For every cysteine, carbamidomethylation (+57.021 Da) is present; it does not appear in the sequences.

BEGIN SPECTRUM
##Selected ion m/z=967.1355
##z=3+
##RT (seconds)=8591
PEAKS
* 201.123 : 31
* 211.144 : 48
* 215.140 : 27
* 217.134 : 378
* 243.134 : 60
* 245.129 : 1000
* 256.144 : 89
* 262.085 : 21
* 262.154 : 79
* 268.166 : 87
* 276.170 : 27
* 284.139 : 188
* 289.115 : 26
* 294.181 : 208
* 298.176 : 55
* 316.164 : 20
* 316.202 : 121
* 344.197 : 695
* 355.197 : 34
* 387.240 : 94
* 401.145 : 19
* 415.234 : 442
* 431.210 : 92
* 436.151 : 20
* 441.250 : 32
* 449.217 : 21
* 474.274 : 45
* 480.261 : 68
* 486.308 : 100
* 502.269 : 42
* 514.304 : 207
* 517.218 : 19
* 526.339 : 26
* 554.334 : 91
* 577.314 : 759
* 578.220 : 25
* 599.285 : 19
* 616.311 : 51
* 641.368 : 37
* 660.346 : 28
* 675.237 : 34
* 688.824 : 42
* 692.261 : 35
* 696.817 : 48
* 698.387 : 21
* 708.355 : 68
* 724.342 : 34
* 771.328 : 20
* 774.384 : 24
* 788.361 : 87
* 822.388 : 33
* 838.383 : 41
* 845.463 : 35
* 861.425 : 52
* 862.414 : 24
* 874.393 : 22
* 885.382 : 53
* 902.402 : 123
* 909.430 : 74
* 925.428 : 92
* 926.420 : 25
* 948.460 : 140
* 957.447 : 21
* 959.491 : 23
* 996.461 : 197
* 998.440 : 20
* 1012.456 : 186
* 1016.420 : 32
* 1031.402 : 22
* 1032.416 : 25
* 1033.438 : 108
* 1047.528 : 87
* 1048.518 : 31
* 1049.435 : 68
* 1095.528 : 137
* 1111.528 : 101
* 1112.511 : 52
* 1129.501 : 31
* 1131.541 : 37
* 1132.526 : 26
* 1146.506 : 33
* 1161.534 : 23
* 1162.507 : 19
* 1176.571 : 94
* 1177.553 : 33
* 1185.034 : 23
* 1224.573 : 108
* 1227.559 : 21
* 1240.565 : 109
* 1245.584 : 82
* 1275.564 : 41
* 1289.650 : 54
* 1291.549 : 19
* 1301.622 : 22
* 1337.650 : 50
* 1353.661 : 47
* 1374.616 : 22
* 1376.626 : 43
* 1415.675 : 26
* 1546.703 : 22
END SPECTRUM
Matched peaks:
| m/z | ion |
|---|---|
| 577.314 | y4+ |
| 344.197 | internal-VPF |
| 415.234 | b4+ |
| 294.181 | y2+ |
| 514.304 | b5+ |
| 996.461 | y8+ |
| 1095.528 | y9+ |
| 1224.573 | y10+ |
| 486.308 | a5+ |
| 387.240 | a4+ |
| 431.210 | internal-PWF |
| 554.334 | internal-PFVPI |
| 268.166 | b3+ |
| 909.430 | y7+ |
| 708.355 | y5+ |
| 480.261 | y3+ |
| 298.176 | internal-PIS |
| 616.311 | internal-PISGFN |
| 1337.650 | y11+ |
| 502.269 | internal-PISGF |
| 641.368 | internal-PFVPIS |
| 355.197 | internal-PISG |
| 441.250 | internal-PFVP |
| 276.170 | y2-H2O+ |
| 289.115 | internal-SSN |
| 1185.034 | y21-NH3++ |
| 401.145 | internal-NGDN |
Peptide: AVPFVPISGFNGDNM[Oxidation]LEVSSNMPWFK 0.95 or AVPFVPISGFNGDNMLEVSSNM[Oxidation]PWFK 0.05
Positional isomers that this scan does not fully resolve.
Modifications: oxidation on M15
Chemical formula: C133H195N31O38S2
Calculated monoisotopic mass: 2898.3721 Da
Precursor mass error: +4.3 ppm
Explained intensity: 44%
Bond coverage: 12 of 25
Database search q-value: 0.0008
Organism: Caenorhabditis elegans
Observed mass: 2898.385 Da

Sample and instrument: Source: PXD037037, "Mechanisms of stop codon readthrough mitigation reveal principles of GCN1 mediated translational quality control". Organisms in this study: Caenorhabditis elegans and Homo sapiens. Digestion enzyme: trypsin. Run on Q Exactive HF, fragmented with HCD.